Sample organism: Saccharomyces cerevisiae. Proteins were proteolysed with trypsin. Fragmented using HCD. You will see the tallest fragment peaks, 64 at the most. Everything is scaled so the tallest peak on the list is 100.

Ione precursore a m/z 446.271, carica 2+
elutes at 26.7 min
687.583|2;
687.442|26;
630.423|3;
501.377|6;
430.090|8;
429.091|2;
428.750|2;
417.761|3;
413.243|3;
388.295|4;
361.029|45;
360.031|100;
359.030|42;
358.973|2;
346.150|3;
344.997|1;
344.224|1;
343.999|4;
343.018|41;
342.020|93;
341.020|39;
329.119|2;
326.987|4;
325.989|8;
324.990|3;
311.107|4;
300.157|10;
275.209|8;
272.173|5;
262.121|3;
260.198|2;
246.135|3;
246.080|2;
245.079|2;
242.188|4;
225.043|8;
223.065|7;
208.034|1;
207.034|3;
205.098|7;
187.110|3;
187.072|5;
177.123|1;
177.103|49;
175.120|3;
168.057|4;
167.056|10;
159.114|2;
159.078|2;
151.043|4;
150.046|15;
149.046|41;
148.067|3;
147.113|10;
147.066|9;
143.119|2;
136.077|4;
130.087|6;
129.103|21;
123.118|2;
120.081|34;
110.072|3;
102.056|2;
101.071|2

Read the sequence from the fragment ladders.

Precursor m/z 446.271 at 2+ works out to 890.527 Da neutral mass.

We read the y series from the C-terminus, starting from water plus a proton (19.018):
y1 147.113: +128.095 = K
y2 275.209: +128.096 = K
y3 388.295: +113.086 = L/I
y4 501.377: +113.082 = L/I
y5 630.423: +129.046 = E
y6 687.442: +57.019 = G
From the last y ion up to MH+: 204.09 = possibly F + G

b series, reading in from the N-terminus, initial value a proton (1.007):
b2 205.098: +204.091 = possibly F + G
b3 262.121: +57.023 = G

Reading, N- to C-terminus: (204.091 Da)GELLKK (unresolved stretches are given as masses). Mass does not tell L from I, so L stands for either.

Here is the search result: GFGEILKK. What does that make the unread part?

- GF: calculated 204.090, observed 204.091
Whole peptide: calculated 890.523 Da, measured 890.527.

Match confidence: 99%
Marked peaks: 177.103: a2; 120.081: imm F; 687.442: y6; 129.103: y1-H2O; 147.113: y1; 300.157: int. GEI; 275.209: y2; 205.098: b2; 501.377: y4; 130.087: y1-NH3; 388.295: y3; 630.423: y5; 417.761: y7++; 413.243: int. GEIL; 262.121: b3; 102.056: imm E; 344.224: y6++